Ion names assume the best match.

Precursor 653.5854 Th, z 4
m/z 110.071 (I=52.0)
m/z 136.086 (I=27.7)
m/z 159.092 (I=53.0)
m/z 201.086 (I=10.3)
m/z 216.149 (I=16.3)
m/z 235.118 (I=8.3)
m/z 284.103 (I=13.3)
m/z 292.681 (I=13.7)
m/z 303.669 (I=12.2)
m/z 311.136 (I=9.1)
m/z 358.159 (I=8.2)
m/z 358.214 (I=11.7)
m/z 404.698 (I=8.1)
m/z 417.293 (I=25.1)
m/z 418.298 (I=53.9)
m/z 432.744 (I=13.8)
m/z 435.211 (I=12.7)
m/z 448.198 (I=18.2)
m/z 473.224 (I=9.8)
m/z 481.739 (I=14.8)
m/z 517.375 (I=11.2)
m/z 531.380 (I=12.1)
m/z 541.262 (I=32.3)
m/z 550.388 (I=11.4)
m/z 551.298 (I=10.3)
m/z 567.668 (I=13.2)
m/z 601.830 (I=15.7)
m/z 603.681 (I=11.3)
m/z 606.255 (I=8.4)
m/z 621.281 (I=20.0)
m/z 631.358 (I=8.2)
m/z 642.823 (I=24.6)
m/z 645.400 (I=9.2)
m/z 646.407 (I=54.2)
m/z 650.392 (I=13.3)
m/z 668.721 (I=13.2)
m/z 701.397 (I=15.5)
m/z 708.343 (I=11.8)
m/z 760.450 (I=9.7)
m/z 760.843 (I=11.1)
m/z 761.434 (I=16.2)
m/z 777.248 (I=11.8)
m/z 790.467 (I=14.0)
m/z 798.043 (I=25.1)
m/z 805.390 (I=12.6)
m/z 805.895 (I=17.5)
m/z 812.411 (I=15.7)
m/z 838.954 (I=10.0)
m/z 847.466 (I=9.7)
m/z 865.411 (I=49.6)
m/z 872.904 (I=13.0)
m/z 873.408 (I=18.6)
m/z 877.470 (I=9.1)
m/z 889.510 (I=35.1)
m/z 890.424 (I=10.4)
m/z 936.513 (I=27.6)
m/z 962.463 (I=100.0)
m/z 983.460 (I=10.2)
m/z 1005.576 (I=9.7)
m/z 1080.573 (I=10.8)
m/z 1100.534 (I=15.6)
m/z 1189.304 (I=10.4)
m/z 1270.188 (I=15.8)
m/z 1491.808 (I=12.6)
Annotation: y_4 at 551.298, y_6^2 at 404.698, y_7 at 865.411, y_8 at 962.463, y_8^2 at 481.739, y_15^2 at 890.424, y_16^2 at 983.460, b_1 at 418.298, b_2 at 531.380, b_3 at 646.407, b_5 at 889.510, y_8-NH3^2 at 473.224, y_9-H2O^2 at 541.262, y_12-H2O^2 at 760.843, internal AE at 201.086, internal HP at 235.118, internal FY at 311.136, internal FYH at 448.198, imm H at 110.071, imm W at 159.092
Potential peptides: {"(tmtpro)-LIDWGLAEFYHPGQEYNVR": "very high"}
Modified residues: a TMTpro tag on the N-terminus
Formula: C116[13C]7H176N28[15N]2O33
Monoisotopic mass: 2610.3192 Da
Mass error: -2.6 ppm
Matched intensity: 47%
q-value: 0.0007

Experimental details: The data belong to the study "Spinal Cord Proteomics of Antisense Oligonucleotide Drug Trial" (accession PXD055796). Material from Homo sapiens was analysed. Experimental condition: run type: fraction series; material: spinal cord tissue; extract: high-pH reversed-phase peptide fraction; fraction: 05. Digestion protease: trypsin. Acquired on Orbitrap Astral with HCD.